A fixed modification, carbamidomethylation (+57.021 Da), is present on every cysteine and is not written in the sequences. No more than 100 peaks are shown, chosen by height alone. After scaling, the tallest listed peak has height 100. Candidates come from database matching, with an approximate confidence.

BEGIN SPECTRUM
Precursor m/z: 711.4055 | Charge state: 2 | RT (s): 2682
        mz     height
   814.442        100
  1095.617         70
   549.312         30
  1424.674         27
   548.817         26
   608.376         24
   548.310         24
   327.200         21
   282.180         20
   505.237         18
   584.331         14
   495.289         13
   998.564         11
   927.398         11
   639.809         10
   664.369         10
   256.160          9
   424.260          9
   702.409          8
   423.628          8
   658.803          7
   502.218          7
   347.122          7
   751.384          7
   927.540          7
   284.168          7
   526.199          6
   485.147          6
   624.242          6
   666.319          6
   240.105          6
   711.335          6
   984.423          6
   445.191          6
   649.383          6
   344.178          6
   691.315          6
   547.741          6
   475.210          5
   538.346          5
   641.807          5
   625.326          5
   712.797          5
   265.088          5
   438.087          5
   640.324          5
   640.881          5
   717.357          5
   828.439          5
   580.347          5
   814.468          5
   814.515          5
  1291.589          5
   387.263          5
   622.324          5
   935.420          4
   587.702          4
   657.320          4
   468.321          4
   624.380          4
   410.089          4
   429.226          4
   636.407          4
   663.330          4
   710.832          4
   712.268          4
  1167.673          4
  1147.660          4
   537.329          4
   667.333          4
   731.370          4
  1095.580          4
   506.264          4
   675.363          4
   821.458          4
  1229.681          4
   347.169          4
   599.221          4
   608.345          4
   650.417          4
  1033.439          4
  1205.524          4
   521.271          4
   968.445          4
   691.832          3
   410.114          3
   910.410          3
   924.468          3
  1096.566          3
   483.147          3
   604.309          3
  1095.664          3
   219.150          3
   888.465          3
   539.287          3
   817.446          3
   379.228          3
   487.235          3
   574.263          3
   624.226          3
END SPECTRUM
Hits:
1. AALAPALPLVGGDTR (good, 90%)
PTMs: none
Molecular formula: C63H108N18O19
Calculated mass: 1420.8038 Da
Mass error: -5.2 ppm
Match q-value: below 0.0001
Organism: Caulobacter vibrioides
Termini: one end was not made by the enzyme
Residues the ladder does not order: A1-A4, P8-L9, G11-R15
Assignments:
* 282.180 = internal LAP
* 327.200 = b4
* 424.260 = b5
* 487.235 = y5-H2O
* 495.289 = b6
* 505.237 = y5
* 539.287 = internal PLVGGD
* 548.310 = y11^2
* 604.309 = y6
* 608.376 = b7
* 702.409 = precursor-H2O^2
* 814.442 = y8
* 927.540 = y9
* 998.564 = y10
* 1095.617 = y11
* 1229.681 = b14-H2O

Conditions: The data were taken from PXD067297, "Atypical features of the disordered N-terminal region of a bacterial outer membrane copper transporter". Material from Caulobacter vibrioides NA1000 was analysed. The sample: strain: NA1000; medium: PYE. Proteins were cut into peptides with trypsin. Measurements were performed with timsTOF Pro as the instrument.